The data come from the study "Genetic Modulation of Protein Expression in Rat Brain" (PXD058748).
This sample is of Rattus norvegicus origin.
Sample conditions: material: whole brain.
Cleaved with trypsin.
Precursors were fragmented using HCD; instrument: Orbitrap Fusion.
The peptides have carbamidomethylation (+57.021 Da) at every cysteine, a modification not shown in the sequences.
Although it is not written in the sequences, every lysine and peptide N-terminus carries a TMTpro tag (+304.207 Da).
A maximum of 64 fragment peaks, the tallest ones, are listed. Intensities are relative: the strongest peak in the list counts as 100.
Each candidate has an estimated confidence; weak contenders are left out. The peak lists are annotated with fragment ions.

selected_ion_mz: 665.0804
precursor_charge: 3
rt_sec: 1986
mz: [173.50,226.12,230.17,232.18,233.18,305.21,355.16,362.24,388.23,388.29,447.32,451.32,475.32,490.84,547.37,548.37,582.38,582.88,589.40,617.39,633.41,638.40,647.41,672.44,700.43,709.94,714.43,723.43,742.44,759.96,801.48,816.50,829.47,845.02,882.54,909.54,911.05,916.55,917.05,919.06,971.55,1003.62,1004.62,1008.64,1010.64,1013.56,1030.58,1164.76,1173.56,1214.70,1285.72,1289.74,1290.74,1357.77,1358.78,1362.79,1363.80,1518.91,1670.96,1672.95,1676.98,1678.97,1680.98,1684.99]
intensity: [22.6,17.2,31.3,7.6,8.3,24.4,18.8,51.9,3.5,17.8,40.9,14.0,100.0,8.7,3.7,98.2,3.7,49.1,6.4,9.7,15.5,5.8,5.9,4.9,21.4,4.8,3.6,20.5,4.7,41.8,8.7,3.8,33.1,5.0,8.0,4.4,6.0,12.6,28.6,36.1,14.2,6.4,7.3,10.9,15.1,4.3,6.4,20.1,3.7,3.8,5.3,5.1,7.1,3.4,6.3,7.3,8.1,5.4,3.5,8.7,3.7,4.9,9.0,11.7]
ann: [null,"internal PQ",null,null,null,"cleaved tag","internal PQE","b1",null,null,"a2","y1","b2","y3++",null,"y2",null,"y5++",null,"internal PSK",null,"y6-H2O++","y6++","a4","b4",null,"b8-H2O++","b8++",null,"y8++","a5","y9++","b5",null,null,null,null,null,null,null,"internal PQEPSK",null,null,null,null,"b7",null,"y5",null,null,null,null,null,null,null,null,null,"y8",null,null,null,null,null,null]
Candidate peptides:
#1 GLPQEPSKPK (confident)
Theoretical neutral mass: 1992.2189 Da
Precursor error: +0.2 ppm
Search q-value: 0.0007
Taxon: Rattus norvegicus
Precursor neutral mass: 1992.219 Da